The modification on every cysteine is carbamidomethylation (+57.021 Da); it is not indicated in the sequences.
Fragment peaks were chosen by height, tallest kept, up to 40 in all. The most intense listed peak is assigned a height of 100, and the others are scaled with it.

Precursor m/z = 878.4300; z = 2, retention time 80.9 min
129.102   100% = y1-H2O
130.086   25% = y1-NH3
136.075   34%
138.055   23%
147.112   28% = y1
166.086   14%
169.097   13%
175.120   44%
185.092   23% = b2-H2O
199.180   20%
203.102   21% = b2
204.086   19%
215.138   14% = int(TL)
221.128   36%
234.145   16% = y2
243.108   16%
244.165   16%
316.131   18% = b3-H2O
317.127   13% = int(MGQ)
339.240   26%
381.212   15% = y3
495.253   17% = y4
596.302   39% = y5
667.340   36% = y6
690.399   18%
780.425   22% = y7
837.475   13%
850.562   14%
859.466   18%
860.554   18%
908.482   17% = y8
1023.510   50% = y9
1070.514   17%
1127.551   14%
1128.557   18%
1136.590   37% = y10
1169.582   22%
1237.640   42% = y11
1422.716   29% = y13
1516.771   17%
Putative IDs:
1) TTMGQTLDQLATNFSK, 0.99
Modified residues: none
Formula: C74H122N20O27S
Calculated monoisotopic mass: 1754.8509 Da
Matched intensity: 57%
Residues whose order the peaks leave open: G4-Q5

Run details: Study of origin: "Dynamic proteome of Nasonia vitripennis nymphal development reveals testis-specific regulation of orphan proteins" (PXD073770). This one is from Nasonia vitripennis. Digestion protease: trypsin. The mass spectrometer used for acquisition was Q Exactive HF.